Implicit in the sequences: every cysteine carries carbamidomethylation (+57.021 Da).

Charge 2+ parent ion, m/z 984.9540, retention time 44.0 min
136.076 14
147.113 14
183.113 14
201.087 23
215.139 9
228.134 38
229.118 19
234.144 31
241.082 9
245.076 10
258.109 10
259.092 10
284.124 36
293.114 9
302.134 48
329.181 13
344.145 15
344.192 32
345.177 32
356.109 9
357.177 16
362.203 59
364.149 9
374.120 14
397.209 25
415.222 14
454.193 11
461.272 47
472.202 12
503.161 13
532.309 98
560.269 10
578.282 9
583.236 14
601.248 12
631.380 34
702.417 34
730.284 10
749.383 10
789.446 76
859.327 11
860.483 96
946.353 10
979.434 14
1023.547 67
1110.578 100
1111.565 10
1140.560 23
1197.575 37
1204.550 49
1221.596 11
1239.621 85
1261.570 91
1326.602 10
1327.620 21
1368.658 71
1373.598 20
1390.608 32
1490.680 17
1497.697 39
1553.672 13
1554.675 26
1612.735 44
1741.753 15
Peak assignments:
ion	m/z
immonium Y	136.076
y1	147.113
b3	228.134
internal-VE	229.118
y2	234.144
internal-EE-18	241.082
internal-ED	245.076
internal-EE	259.092
a4	329.181
internal-VED	344.145
y3-18	344.192
y3-17	345.177
internal-EDE-18	356.109
b4	357.177
y3	362.203
internal-EDE	374.120
b5-18	454.193
y4	461.272
b5	472.202
internal-EDEE	503.161
y5	532.309
b6-18	583.236
b6	601.248
y6	631.380
y7	702.417
b7	730.284
y8	789.446
b8	859.327
y9	860.483
b9	946.353
y10	1023.547
y11	1110.578
y12-18	1221.596
y12	1239.621
y13	1368.658
y14	1497.697
y15	1612.735
Peptide call: GAVEDEEESYASAVAVQSK 0.99
Modified residues: none
Precursor error: -1.3 ppm
Protein match: IVY1 protein (SMACR_05470, A0A8S8ZIE2)
Residues: 191-209
Taxon: Sordaria macrospora
Neutral mass: 1967.893 Da
Order taken from the database: G1-V3

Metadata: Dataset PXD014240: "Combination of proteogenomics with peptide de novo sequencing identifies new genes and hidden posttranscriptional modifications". The sample was prepared from Sordaria macrospora. Experimental condition: strain: R19027 (wild type); genotype: wild type; genome: PRJNA391581; material: mycelium; time: 7 days; medium: BMM liquid medium; method: trypsin digestion, pH 8. The peptides come from proteins digested with trypsin.